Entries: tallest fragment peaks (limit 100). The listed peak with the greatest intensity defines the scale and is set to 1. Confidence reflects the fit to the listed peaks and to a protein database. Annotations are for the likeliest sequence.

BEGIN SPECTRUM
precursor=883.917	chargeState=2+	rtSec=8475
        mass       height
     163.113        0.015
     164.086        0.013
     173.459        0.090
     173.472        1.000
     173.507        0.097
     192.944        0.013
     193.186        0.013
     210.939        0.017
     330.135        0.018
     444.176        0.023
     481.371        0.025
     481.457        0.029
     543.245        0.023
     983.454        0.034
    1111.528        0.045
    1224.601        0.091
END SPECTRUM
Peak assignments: b3 at 330.135, b4 at 444.176, b5 at 543.245, y7 at 983.454, y8 at 1111.528, y9 at 1224.601
Candidate: VDDNVLQC[Carboxymethyl]LEEYLR
Probability correct: 90%
Other possibilities: nothing close
Calculated mass: 1765.8193 Da
Explained intensity: 15%
Backbone bonds with an ion: 5 of 13
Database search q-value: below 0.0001
Measured neutral mass: 1765.819 Da
Order not fixed by the main ion series: V1-D3, C8-R14

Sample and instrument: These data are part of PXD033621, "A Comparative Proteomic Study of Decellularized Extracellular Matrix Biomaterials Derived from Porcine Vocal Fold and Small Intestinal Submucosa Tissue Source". The sample is from Sus scrofa. Sample conditions: material: vocal fold; treatment: decellularized. Cleaved with trypsin. Mass spectrometer: Orbitrap Fusion.